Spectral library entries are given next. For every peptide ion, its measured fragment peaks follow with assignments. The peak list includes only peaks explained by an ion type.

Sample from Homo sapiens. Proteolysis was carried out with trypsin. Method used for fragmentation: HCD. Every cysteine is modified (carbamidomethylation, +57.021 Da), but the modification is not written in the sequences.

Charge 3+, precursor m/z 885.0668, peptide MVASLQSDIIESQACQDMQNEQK
101.071 : 33 (imm(Q))
102.055 : 13 (imm(E))
129.102 : 100 (y1-H2O)
130.086 : 31 (y1-NH3)
133.043 : 22 (imm(C(cam)))
147.113 : 46 (y1)
203.122 : 59 (a2)
231.117 : 48 (b2)
257.160 : 11 (y2-H2O)
258.144 : 19 (y2-NH3)
275.172 : 21 (y2)
302.152 : 11 (b3)
371.178 : 22 (b4-H2O)
372.149 : 10 (int. QNE)
386.205 : 26 (y3-H2O)
404.123 : 12 (int. CQD)
518.258 : 29 (y4)
629.297 : 22 (y5-NH3)
630.323 : 10 (b6)
646.314 : 13 (y5)
777.354 : 33 (y6)
832.386 : 26 (b8)
892.378 : 38 (y7)
945.465 : 26 (b9)
1003.425 : 19 (y8-NH3)
1180.466 : 34 (y9)
P(correct): 99%

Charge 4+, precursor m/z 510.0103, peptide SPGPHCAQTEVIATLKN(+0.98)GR
101.071 : 16 (imm(Q))
102.055 : 39 (imm(E))
110.072 : 48 (imm(H))
133.043 : 21 (imm(C(cam)))
157.097 : 33 (a2)
158.091 : 7 (y1-NH3)
167.081 : 10 (b2-H2O)
175.119 : 24 (y1)
185.092 : 19 (b2)
232.140 : 100 (y2)
330.166 : 6 (int. TEV)
347.167 : 62 (y3)
380.719 : 10 (y7^2+)
389.192 : 7 (int. PGPH)
437.261 : 10 (y8^2+)
475.262 : 22 (y4)
486.793 : 7 (y9^2+)
588.346 : 14 (y5)
689.393 : 23 (y6)
760.430 : 31 (y7)
873.517 : 15 (y8)
P(correct): 99%

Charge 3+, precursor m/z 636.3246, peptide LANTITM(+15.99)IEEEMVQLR
101.072 : 13 (imm(Q))
102.055 : 67 (imm(E))
104.053 : 15 (imm(M))
157.133 : 70 (a2)
158.092 : 17 (y1-NH3)
175.120 : 86 (y1)
185.129 : 23 (b2)
197.129 : 17 (int. TI-H2O)
200.139 : 41 (int. VQ-CO)
215.139 : 25 (int. TI)
216.099 : 14 (int. NT)
228.135 : 22 (int. VQ)
241.082 : 18 (int. EE-H2O)
243.135 : 14 (int. IE)
249.090 : 42 (int. TM(+15.99))
259.092 : 23 (int. EE)
261.091 : 12 (int. EM)
271.175 : 15 (a3)
288.202 : 39 (y2)
382.209 : 50 (b4-H2O)
399.234 : 21 (y3-NH3)
400.220 : 22 (b4)
416.261 : 56 (y3)
515.333 : 85 (y4)
646.373 : 96 (y5)
775.412 : 67 (y6)
904.462 : 100 (y7)
1015.485 : 18 (y8-H2O)
1033.493 : 78 (y8)
1146.591 : 19 (y9)
P(correct): 99%

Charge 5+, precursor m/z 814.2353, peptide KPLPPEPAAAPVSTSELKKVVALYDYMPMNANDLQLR
136.076 : 69 (imm(Y))
158.093 : 12 (y1-NH3)
175.120 : 27 (y1)
186.088 : 17 (int. NA)
187.109 : 12 (int. VS)
201.107 : 30 (int. MP-CO)
227.104 : 13 (int. PE)
229.101 : 14 (int. MP)
288.204 : 24 (y2)
321.230 : 20 (b3-H2O)
324.157 : 18 (int. PPE)
339.240 : 26 (b3)
343.145 : 30 (int. PMN)
414.184 : 12 (int. PMNA)
416.264 : 39 (y3)
436.295 : 11 (b4)
451.264 : 14 (b9^2+)
486.780 : 28 (b10^2+)
529.348 : 89 (y4)
577.786 : 21 (y10-NH3^2+)
584.846 : 17 (b12^2+)
586.299 : 51 (y10^2+)
644.376 : 52 (y5)
662.391 : 27 (b6)
669.882 : 7 (b14-H2O^2+)
741.384 : 7 (y6-NH3)
758.420 : 100 (y6)
829.455 : 48 (y7)
843.462 : 15 (b17^2+)
868.153 : 11 (b25^3+)
868.491 : 28 (b25^3+ M+1)
901.518 : 21 (b9)
926.470 : 28 (y8-NH3)
943.501 : 82 (y8)
972.561 : 76 (b10)
1057.507 : 13 (y9-NH3)
1074.538 : 20 (y9)
1154.560 : 32 (y10-NH3)
1168.676 : 16 (b12)
1171.588 : 45 (y10)
P(correct): 99%

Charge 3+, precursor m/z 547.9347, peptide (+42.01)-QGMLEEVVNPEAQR
175.119 : 50 (y1)
199.108 : 10 (int. PE-CO)
212.103 : 11 (int. NP)
227.103 : 18 (int. PE)
298.140 : 12 (int. PEA)
300.658 : 29 (y5^2+)
342.112 : 32 (b3-NH3)
359.138 : 58 (b3)
374.214 : 26 (y3)
455.196 : 9 (b4-NH3)
472.222 : 27 (b4)
485.247 : 8 (y4-H2O)
503.257 : 18 (y4)
583.282 : 8 (y5-NH3)
584.239 : 8 (b5-NH3)
600.310 : 100 (y5)
601.266 : 32 (b5)
697.325 : 11 (y6-NH3)
714.353 : 52 (y6)
730.307 : 32 (b6)
813.421 : 17 (y7)
P(correct): 99%

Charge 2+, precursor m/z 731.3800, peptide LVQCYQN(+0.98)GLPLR
101.071 : 34 (imm(Q))
133.043 : 6 (imm(C(cam)))
136.076 : 39 (imm(Y))
158.093 : 6 (y1-NH3)
175.119 : 40 (y1)
185.165 : 58 (a2)
211.145 : 6 (int. LP)
213.160 : 18 (b2)
228.134 : 9 (int. VQ)
288.203 : 19 (y2)
289.095 : 11 (int. QC)
292.129 : 9 (int. YQ)
341.218 : 12 (b3)
368.229 : 21 (y3-NH3)
385.256 : 48 (y3)
452.159 : 8 (int. QCY)
498.341 : 7 (y4)
555.361 : 100 (y5)
653.366 : 6 (y6-NH3)
670.388 : 52 (y6)
781.423 : 13 (y7-NH3)
798.447 : 30 (y7)
961.509 : 31 (y8)
1121.540 : 32 (y9)
1232.570 : 10 (y10-NH3)
1249.597 : 13 (y10)
P(correct): 99%